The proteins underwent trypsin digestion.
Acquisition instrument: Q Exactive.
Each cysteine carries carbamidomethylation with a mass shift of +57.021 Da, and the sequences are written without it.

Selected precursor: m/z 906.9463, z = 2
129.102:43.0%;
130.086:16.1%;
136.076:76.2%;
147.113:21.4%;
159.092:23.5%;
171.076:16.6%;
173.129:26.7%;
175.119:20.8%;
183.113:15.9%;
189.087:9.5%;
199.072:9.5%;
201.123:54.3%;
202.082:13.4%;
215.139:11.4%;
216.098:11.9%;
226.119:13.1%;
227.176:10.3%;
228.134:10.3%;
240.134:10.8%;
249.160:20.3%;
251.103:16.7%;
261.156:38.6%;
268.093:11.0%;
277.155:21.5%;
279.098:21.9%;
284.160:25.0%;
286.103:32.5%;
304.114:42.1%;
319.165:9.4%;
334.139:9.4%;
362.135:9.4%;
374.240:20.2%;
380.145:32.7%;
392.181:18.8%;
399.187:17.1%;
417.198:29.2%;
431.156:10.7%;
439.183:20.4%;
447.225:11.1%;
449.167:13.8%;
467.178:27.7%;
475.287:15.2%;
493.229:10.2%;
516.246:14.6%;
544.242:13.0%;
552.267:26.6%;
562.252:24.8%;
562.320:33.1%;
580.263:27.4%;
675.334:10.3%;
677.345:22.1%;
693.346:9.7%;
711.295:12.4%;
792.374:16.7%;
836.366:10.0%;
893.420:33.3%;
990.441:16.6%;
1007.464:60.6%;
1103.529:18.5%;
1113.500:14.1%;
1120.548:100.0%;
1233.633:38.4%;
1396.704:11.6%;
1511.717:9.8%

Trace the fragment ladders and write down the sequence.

With m/z 906.9463 and charge 2+, the precursor has a neutral mass of 1811.878 Da.

y series from the C-terminal end, starting value H2O + H+ (19.018):
y1 147.113: +128.095 = K
y2 261.156: +114.043 = N
y3 374.240: +113.084 = L/I
y4 475.287: +101.047 = T
y5 562.320: +87.033 = S
y6 677.345: +115.025 = D
y7 792.374: +115.029 = D
y8 893.420: +101.046 = T
y9 1007.464: +114.044 = N
y10 1120.548: +113.084 = L/I
y11 1233.633: +113.085 = L/I
y12 1396.704: +163.071 = Y
y13 1511.717: +115.013 = D
Taking the last y ion from MH+ leaves 301.17 = a stretch of undetermined residues

b ions: N-terminus first, starting mass one proton (1.007):
b2 201.123: +200.116 = a gap (could be L/I + S, or T + V, in either order)
b4 417.198: +216.075 = a gap (could be D + T, or E + S, in either order)
b5 580.263: +163.065 = Y
b6 693.346: +113.083 = L/I

Given the precursor mass, the b ion at 201.123 and the y ion at 1511.717 break bonds that are 101.05 apart: T

Combined: <gap 200.116>TDYLLNTDDSTLNK. These steps give only the mass of each gap. I and L are not distinguished.

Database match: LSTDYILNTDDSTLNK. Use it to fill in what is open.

Gap 200.116 -> LS (200.116)
The whole peptide comes to 1811.879 Da, against 1811.878 measured.

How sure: 99%
Fragment ions: 1120.548 y10, 136.076 Imm-Y, 1007.464 y9, 201.123 b2, 129.102 y1-H2O, 304.114 internal STD, 261.156 y2, 1233.633 y11, 893.420 y8, 562.320 y5, 380.145 internal TDY, 286.103 internal STD-H2O, 417.198 b4, 467.178 internal STDY, 580.263 b5, 173.129 a2, 552.267 y10-NH3^2+, 284.160 b3-H2O, 562.252 b5-H2O, 677.345 y6, 279.098 internal DY, 277.155 internal YI, 147.113 y1, 249.160 internal YI-CO, 374.240 y3, 392.181 internal DYI, 1103.529 y10-NH3, 399.187 b4-H2O, 792.374 y7, 251.103 internal DY-CO, 171.076 internal ST-H2O, 990.441 y9-NH3, 130.086 y1-NH3, 183.113 b2-H2O, 475.287 y4, 216.098 internal NT, 1396.704 y12, 215.139 internal TL, 228.134 internal LN, 227.176 internal IL, 675.334 b6-H2O, 493.229 internal TDYI, 1511.717 y13, 693.346 b6, 189.087 internal ST, 362.135 internal TDY-H2O